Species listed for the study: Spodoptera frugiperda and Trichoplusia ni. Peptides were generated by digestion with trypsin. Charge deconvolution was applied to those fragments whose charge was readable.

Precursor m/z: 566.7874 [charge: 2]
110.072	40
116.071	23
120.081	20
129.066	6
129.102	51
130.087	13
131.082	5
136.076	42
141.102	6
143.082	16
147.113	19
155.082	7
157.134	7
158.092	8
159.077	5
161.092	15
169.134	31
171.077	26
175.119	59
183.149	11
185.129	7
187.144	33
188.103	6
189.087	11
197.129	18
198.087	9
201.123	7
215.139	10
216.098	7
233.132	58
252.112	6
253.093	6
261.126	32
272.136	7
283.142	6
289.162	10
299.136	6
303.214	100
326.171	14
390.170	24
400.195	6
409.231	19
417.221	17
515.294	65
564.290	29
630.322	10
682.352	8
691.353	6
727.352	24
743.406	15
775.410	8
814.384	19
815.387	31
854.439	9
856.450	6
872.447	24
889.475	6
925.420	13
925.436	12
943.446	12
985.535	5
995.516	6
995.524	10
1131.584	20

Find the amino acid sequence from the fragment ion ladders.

The 2+ precursor ion, m/z 566.7874, has neutral mass 1131.560 Da.

Take water plus a proton (19.018) as the start and read the y series from the C-terminus:
y1 175.119: +156.101 = R
y2 303.214: +128.095 = K
y4 515.294: +212.080 = a gap that could be D + P
y5 630.322: +115.028 = D
y6 743.406: +113.084 = L/I
y7 872.447: +129.041 = E
y8 985.535: +113.088 = L/I
Mass difference, last y ion to MH+: 147.03 = M(+15.99)

b series, read from the N-terminus, beginning at a proton (1.007):
b2 261.126: +260.119 = a gap that could be L/I + M(+15.99), or P + Y
b3 390.170: +129.044 = E

Combined: M(ox)LELD{212.080}KR. These steps give only the mass of each gap. Leu and Ile weigh the same, so both are written L.

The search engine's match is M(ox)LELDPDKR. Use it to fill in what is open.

212.080: PD, 212.080 by calculation
Whole peptide: calculated 1131.559 Da, measured 1131.560.

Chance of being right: 99%
Assignments: {"158.09": "y1-NH3", "175.12": "y1", "197.13": "b2-CH4SO", "233.13": "a2", "261.13": "b2", "303.21": "y2", "326.17": "b3-CH4SO", "390.17": "b3", "515.29": "y4", "630.32": "y5", "743.41": "y6", "854.44": "y7-H2O", "872.45": "y7", "985.54": "y8"}